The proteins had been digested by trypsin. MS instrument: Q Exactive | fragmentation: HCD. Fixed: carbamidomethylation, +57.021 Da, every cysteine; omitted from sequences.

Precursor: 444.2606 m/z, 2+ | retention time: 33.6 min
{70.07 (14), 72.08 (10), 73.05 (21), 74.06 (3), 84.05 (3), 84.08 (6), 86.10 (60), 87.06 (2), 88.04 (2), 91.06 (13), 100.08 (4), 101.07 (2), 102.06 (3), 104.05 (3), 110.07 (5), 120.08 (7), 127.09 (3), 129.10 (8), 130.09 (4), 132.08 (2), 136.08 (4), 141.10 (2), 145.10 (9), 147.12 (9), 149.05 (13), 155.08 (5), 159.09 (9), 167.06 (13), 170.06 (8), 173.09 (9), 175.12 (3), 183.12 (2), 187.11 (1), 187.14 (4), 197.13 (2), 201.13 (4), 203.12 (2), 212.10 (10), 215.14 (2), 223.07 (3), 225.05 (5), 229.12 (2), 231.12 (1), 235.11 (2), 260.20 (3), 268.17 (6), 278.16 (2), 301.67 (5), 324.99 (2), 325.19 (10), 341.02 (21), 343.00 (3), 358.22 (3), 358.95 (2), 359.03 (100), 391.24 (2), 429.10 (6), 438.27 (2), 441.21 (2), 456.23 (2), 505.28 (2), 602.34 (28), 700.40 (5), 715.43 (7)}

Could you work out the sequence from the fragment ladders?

Charge 2+ and m/z 444.2606 put the neutral mass of the precursor at 886.507 Da.

y-ion series, C-terminus onward, starting at 19.018 (water plus a proton):
y1 147.12: +128.10 = K
y2 278.16: +131.04 = M
y3 391.24: +113.08 = L/I
y4 505.28: +114.04 = N
y5 602.34: +97.06 = P
y6 715.43: +113.09 = L/I
What remains between the final y ion and the whole peptide (MH+)? 172.08 = possibly A + T

Partial sequence: [gap 172.08]LPNLMK. L is written for L/I.

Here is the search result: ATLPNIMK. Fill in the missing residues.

172.08 Da is AT, whose residues add up to 172.085.
Calculated mass 886.495 Da; observed 886.507 Da.

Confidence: 99%
Assigned peaks:
- imm L/I, 86.10
- y5, 602.34
- imm P, 70.07
- internal-LPN, 325.19
- a2, 145.10
- b2, 173.09
- y1, 147.12
- y1-18, 129.10
- y6, 715.43
- b3-18, 268.17
- imm K-17, 84.08
- y5^2, 301.67
- b2-18, 155.08
- y1-17, 130.09
- y6^2, 358.22
- imm T, 74.06
- imm M, 104.05
- imm N, 87.06
- y3, 391.24
- y4, 505.28
- y2, 278.16